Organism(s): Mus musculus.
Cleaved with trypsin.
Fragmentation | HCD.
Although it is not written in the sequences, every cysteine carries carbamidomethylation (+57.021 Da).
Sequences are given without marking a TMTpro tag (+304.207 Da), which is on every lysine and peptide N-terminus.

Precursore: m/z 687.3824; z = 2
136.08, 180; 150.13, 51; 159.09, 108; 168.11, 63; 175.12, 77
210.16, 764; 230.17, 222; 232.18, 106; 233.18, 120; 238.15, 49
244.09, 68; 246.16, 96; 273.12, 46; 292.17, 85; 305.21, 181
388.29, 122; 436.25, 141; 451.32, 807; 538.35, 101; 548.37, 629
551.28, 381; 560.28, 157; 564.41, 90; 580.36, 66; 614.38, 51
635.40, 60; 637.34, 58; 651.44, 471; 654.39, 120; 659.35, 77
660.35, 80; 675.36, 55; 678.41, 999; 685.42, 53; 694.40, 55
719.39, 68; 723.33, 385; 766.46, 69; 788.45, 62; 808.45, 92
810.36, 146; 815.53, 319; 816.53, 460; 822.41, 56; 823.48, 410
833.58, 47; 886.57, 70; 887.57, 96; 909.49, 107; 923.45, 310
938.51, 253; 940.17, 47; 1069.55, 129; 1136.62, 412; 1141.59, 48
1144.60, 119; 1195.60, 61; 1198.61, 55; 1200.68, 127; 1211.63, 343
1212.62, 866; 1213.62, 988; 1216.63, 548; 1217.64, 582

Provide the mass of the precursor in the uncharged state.
The value is 1372.750 Da, the product of (m/z − 1.00728) and 2.

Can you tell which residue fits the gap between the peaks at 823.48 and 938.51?
Between the peaks lies a gap of 115.03, matching aspartate (D), for which the residue mass is 115.03.

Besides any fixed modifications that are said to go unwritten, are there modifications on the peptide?
No, there is none to report.

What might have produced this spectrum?
MDGDVTK
Confidence in the match: secure, 98%
Alternatives: nothing close

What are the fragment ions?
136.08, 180 unknown; 150.13, 51 unknown; 159.09, 108 unknown; 168.11, 63 unknown; 175.12, 77 unknown
210.16, 764 unknown; 230.17, 222 unknown; 232.18, 106 unknown; 233.18, 120 unknown; 238.15, 49 unknown
244.09, 68 unknown; 246.16, 96 unknown; 273.12, 46 unknown; 292.17, 85 unknown; 305.21, 181 cleaved tag
388.29, 122 unknown; 436.25, 141 b1; 451.32, 807 y1; 538.35, 101 unknown; 548.37, 629 unknown
551.28, 381 b2; 560.28, 157 unknown; 564.41, 90 unknown; 580.36, 66 unknown; 614.38, 51 unknown
635.40, 60 unknown; 637.34, 58 unknown; 651.44, 471 y3; 654.39, 120 unknown; 659.35, 77 unknown
660.35, 80 unknown; 675.36, 55 unknown; 678.41, 999 unknown; 685.42, 53 unknown; 694.40, 55 unknown
719.39, 68 unknown; 723.33, 385 b4; 766.46, 69 y4; 788.45, 62 unknown; 808.45, 92 unknown
810.36, 146 unknown; 815.53, 319 unknown; 816.53, 460 unknown; 822.41, 56 unknown; 823.48, 410 y5
833.58, 47 unknown; 886.57, 70 unknown; 887.57, 96 unknown; 909.49, 107 unknown; 923.45, 310 b6
938.51, 253 y6; 940.17, 47 unknown; 1069.55, 129 unknown; 1136.62, 412 unknown; 1141.59, 48 unknown
1144.60, 119 unknown; 1195.60, 61 unknown; 1198.61, 55 unknown; 1200.68, 127 unknown; 1211.63, 343 unknown
1212.62, 866 unknown; 1213.62, 988 unknown; 1216.63, 548 unknown; 1217.64, 582 unknown

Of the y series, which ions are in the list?
y1, y3, y4, y5 and y6.

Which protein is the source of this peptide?
Leptin receptor (Lepr, P48356), residues 647 to 653.

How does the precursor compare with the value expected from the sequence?
The m/z should be 687.3831 in theory, so the error is -1.1 ppm.